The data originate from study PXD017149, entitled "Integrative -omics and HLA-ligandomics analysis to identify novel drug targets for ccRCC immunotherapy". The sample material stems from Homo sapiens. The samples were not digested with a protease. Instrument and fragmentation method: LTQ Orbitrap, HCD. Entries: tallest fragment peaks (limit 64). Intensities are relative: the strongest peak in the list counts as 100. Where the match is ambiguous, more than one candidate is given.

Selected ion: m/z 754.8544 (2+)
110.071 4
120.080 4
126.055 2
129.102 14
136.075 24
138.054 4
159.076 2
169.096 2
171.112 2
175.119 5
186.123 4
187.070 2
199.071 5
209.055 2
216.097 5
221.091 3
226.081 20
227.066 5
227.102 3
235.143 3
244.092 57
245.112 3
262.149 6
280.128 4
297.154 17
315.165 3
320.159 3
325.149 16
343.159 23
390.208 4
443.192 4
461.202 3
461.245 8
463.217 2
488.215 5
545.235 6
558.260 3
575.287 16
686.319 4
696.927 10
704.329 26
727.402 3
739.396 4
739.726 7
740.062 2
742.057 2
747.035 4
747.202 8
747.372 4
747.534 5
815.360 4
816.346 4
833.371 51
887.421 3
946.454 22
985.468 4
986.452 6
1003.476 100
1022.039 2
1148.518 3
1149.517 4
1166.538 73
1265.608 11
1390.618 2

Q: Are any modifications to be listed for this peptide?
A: Negative.

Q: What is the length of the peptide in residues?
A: It contains 13 residues.

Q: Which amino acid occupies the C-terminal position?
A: Arginine (R).

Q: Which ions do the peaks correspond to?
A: y1 (175.119), y2 (262.149), y3 (390.208), y4 (461.245), y5 (575.287), y6 (704.329), y7 (833.371), y8 (946.454), y9 (1003.476), y10 (1166.538), y11 (1265.608), b2 (244.092), b3 (343.159), y5-17 (558.260), y6-18 (686.319), y7-18 (815.360), y7-17 (816.346), y9-18 (985.468), y9-17 (986.452), y10-18 (1148.518), y10-17 (1149.517), b2-18 (226.081), b2-17 (227.066), b3-18 (325.149), b4-18 (488.215), b5-18 (545.235), a2 (216.097), a3 (315.165), internal-GL (171.112), internal-YG (221.091), internal-VYG (320.159), internal-YGLE (463.217), immonium Y (136.075)

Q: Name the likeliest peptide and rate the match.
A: ENVYGLEENAQSR
Match probability: 99%

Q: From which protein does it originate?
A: GTPase IMAP family member 1 (GIMAP1, Q8WWP7), residues 11 to 23.

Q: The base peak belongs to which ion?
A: The peak at m/z 1003.476 belongs to y9, i.e. the last 9 residues (GLEENAQSR), charge 1+.

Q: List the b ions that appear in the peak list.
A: b2 and b3.